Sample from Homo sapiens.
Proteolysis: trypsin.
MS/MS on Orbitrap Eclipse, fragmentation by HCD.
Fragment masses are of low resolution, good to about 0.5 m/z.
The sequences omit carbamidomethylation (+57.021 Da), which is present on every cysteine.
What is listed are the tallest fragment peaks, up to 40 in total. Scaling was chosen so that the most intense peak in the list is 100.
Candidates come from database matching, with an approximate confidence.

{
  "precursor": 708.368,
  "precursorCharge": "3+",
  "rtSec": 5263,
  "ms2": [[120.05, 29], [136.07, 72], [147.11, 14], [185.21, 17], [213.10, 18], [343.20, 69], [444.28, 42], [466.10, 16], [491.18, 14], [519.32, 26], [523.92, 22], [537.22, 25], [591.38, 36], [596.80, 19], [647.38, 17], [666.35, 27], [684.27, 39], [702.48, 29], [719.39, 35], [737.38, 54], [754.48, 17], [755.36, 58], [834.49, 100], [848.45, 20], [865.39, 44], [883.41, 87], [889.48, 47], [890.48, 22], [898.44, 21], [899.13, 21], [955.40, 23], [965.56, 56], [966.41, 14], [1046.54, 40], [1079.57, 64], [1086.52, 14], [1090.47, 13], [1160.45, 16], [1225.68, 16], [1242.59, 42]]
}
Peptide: TILNLEAKEEPETIEEHK
Posterior probability: 55%
Not ruled out: none in contention
Precursor neutral mass: 2122.082 Da
Peak assignments: {"y1": 147.11, "y13+++ or y4-H2O": 523.92, "b5-H2O": 537.22, "b6-H2O": 666.35, "b6 or b12++": 684.27, "p-H2O+++": 702.48, "b7-H2O": 737.38, "b7": 755.36, "b8-H2O": 865.39, "b8": 883.41, "y15++": 898.44, "y16++": 955.40}